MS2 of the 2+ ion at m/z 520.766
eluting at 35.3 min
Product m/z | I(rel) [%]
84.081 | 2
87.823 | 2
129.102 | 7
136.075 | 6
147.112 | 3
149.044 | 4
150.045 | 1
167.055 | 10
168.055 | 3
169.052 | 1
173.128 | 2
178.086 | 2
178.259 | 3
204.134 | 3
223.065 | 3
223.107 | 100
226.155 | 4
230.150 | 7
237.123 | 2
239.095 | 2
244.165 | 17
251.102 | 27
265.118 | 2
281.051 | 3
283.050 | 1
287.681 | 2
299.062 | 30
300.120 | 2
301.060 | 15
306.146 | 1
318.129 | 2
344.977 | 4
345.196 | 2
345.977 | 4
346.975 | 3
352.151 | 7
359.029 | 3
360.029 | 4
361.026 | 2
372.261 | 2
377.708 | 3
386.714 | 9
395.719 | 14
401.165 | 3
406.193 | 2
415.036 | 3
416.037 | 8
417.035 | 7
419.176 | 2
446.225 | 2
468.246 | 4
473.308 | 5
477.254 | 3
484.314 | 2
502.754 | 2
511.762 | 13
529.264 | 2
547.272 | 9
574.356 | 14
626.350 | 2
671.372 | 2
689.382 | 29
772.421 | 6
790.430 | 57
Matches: {"SYTN[Deamidated]TTKPK": "secure"}
Mods: deamidation on N4; Chemical formula: C45H73N11O17; Calculated monoisotopic mass: 1039.5186 Da; Share of listed intensity explained: 70%; Backbone bonds with an ion: 8 of 8; Neutral mass: 1039.517 Da
Fragment annotation: 223.107 -> a2; 790.430 -> y7; 689.382 -> y6; 251.102 -> b2; 244.165 -> y2; 574.356 -> y5; 395.719 -> y7++; 511.762 -> p-H2O++; 386.714 -> y7-H2O++; 230.150 -> int(TK); 129.102 -> y1-H2O; 352.151 -> b3; 136.075 -> imm. Y; 772.421 -> y7-H2O; 473.308 -> y4; 468.246 -> y8-H2O++; 226.155 -> y2-H2O; 147.112 -> y1; 477.254 -> y8++; 318.129 -> int(TN[Deamidated]T); 446.225 -> int(N[Deamidated]TTK); 372.261 -> y3; 345.196 -> y6++; 671.372 -> y6-H2O; 300.120 -> int(TN[Deamidated]T-H2O); 419.176 -> int(TN[Deamidated]TT); 84.081 -> imm. K-NH3; 287.681 -> y5++; 237.123 -> int(YT-CO); 265.118 -> int(YT)

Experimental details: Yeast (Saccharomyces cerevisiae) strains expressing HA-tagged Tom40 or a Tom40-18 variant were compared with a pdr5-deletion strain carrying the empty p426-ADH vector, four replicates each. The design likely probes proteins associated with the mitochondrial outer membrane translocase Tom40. Sample conditions: organism: Saccharomyces cerevisiae. Proteolytic enzyme: trypsin. Precursors were fragmented using HCD.